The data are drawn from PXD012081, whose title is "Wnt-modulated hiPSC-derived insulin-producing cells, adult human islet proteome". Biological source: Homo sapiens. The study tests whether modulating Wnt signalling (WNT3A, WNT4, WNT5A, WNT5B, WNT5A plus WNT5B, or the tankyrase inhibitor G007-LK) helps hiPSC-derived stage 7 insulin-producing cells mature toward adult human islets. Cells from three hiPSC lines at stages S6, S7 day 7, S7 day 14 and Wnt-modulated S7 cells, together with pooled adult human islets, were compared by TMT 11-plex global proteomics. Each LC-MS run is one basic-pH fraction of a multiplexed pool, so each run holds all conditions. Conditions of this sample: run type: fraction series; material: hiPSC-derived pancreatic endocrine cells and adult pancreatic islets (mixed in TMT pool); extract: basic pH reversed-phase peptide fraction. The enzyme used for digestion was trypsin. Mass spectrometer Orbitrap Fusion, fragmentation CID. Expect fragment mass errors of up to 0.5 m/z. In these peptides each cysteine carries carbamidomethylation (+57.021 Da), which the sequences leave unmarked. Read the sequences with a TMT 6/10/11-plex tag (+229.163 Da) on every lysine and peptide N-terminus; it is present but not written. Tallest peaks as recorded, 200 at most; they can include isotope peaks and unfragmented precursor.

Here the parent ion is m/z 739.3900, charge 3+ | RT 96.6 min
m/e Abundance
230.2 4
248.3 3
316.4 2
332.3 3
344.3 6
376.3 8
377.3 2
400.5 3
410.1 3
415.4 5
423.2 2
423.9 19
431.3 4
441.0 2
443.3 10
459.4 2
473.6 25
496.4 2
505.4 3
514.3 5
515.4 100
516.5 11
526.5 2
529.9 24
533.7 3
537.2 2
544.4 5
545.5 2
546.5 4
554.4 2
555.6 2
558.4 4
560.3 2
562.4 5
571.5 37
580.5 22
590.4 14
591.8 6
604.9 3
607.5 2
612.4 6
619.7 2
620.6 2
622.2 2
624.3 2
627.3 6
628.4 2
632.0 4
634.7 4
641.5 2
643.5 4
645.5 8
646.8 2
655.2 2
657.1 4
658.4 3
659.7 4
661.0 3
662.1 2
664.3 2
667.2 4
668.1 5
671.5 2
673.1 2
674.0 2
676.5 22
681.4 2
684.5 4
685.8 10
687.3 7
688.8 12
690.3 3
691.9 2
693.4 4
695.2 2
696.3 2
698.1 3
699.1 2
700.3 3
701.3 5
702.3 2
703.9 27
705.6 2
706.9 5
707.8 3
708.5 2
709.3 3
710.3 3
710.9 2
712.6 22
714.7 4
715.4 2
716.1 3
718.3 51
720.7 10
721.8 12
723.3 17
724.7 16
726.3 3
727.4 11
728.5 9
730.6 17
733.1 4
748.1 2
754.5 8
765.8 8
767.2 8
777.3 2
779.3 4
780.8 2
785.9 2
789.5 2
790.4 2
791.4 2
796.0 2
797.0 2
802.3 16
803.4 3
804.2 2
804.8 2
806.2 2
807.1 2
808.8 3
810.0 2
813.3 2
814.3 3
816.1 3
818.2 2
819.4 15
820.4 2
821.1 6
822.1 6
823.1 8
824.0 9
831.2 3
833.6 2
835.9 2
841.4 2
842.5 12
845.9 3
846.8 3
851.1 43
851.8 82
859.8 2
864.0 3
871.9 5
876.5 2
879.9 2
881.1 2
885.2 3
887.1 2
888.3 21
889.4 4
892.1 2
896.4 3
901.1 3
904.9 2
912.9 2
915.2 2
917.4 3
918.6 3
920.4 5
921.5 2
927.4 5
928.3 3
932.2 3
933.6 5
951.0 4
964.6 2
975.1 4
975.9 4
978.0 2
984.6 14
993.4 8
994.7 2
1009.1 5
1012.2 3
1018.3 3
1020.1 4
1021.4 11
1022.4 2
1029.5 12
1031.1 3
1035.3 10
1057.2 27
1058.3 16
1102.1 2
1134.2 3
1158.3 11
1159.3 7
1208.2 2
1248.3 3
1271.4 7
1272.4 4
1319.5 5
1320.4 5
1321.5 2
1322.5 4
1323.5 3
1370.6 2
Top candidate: GIDPPHVLTPEM[+15.9949]IPPSDR
Reliability: almost certain
PTMs: oxidation on M12
Calculated mass: 2215.1510 Da
Mass error: -1.3 ppm
Matched intensity: 31%
Cleavages seen: 8 of 17
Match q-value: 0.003
From protein: Epidermal growth factor receptor substrate 15 (EPS15, P42566)
Protein positions: 296-313
Neutral mass: 2215.148 Da
Stretches of unproven order: G1-D3, P10-E11, M12-D17
Peak labels: 515.4 [b3] | 851.8 [y15^2+] | 571.5 [b9-H2O^2+ or y5] | 1057.2 [y9] | 473.6 [b7^2+] | 580.5 [b9^2+] | 423.9 [b6^2+] | 1058.3 [y9 13C] | 842.5 [y15-H2O^2+] | 1021.4 [b17^2+] | 516.5 [b3 13C] | 1158.3 [y10] | 685.8 [y12^2+] | 754.5 [y13^2+] | 1159.3 [y10 13C] | 709.3 [b5] | 831.2 [y7] | 1370.6 [y12]